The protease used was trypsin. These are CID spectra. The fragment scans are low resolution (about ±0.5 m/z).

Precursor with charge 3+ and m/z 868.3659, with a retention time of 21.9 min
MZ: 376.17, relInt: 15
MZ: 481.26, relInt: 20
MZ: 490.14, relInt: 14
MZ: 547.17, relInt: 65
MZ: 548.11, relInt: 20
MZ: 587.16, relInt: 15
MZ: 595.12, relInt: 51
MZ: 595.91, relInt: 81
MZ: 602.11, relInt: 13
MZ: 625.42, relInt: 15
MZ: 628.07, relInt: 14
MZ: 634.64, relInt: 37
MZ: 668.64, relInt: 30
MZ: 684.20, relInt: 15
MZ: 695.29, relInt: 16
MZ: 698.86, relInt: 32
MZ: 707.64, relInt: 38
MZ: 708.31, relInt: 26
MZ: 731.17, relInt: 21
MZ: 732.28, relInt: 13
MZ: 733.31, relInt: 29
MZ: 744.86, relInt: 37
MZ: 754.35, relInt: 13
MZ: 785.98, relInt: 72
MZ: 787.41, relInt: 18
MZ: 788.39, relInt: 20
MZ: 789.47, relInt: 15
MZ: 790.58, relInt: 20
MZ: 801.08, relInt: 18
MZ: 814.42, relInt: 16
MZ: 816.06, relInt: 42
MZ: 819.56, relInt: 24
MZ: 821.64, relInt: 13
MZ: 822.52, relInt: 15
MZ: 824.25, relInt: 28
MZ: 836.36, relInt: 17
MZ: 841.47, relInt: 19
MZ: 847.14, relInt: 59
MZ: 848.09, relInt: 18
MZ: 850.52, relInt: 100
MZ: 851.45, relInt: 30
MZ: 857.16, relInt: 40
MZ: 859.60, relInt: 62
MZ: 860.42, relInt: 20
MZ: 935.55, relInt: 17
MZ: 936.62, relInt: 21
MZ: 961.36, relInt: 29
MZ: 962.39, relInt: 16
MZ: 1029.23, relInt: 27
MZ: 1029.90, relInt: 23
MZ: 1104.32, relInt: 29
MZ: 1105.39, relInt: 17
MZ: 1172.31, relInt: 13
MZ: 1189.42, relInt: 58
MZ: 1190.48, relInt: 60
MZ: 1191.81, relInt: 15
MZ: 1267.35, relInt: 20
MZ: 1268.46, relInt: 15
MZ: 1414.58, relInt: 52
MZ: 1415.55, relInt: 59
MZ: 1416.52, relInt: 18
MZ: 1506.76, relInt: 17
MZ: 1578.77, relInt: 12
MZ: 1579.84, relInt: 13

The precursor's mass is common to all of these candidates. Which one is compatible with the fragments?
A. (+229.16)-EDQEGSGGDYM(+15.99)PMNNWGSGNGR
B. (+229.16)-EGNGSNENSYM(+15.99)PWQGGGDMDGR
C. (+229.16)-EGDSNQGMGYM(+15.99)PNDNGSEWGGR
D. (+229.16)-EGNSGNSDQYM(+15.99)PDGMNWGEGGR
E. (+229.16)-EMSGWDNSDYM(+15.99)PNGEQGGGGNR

A

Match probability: 0.99
Ions assigned:
ion	m/z
y5	490.14
y6	547.17
y7	733.31
y8	847.14
y9	961.36
y9(2+)	481.26
y11	1189.42
y11(2+)	595.12
y12(2+)	668.64
y15(2+)	836.36
y18(2+)	936.62
b3	602.11
b4	731.17
b5	788.39
b9	1104.32
b10	1267.35
b11	1414.58
b11(2+)	707.64
b13(2+)	821.64
b16(2+)	1029.23
b11-18(2+)	698.86
y6 M+1	548.11
b4 M+1	732.28
y8 M+1	848.09
y9 M+1	962.39
b9 M+1	1105.39
b10 M+1	1268.46